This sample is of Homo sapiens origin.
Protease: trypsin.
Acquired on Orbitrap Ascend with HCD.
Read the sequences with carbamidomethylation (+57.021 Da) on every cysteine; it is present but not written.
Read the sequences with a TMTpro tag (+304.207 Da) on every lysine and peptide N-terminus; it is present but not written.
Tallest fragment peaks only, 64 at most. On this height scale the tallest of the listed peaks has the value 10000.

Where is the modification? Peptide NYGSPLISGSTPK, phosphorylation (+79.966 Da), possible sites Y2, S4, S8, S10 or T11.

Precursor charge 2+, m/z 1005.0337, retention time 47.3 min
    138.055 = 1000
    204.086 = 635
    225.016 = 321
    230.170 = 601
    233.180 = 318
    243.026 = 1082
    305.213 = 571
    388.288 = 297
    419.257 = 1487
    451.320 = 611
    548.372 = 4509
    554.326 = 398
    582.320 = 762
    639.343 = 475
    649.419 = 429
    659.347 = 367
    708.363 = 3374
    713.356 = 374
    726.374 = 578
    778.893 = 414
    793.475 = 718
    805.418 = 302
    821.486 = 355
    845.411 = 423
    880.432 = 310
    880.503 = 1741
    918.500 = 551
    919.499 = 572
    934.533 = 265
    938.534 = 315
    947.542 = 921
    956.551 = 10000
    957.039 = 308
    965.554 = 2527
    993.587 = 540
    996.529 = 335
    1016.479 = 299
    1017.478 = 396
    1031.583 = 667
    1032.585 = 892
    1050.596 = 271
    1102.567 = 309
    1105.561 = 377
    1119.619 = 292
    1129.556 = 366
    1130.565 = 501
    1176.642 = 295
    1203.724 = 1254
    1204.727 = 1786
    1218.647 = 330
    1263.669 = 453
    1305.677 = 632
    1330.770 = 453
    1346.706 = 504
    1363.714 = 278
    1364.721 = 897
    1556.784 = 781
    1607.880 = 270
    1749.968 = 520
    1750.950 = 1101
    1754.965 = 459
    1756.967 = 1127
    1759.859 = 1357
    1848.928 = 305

The modification sits at S4, so the peptide is NYGS[Phospho]PLISGSTPK. Modification at S4 explains b2 at 582.320 and b3 at 639.343; modification at Y2 does not. The site that agrees with y6 at 880.503, y7 at 993.587 and y9 at 1203.724 is S4 and not S8. Placement on S4 fits y5 at 793.475, y6 at 880.503 and y9 at 1203.724; placement on S10 does not.

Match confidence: very strong, 99%
Interpreted peaks: 305.213 cleaved tag, 419.257 b1, 451.320 y1, 548.372 y2, 554.326 a2, 582.320 b2, 639.343 b3, 649.419 y3, 708.363 b4-H3PO4, 793.475 y5, 805.418 b5-H3PO4, 880.503 y6, 918.500 b6-H3PO4, 919.499 b6-H3PO4 13C, 993.587 y7, 1016.479 b6, 1031.583 b7-H3PO4, 1129.556 b7, 1130.565 b7 13C, 1203.724 y9, 1204.727 y9 13C, 1363.714 b11-H3PO4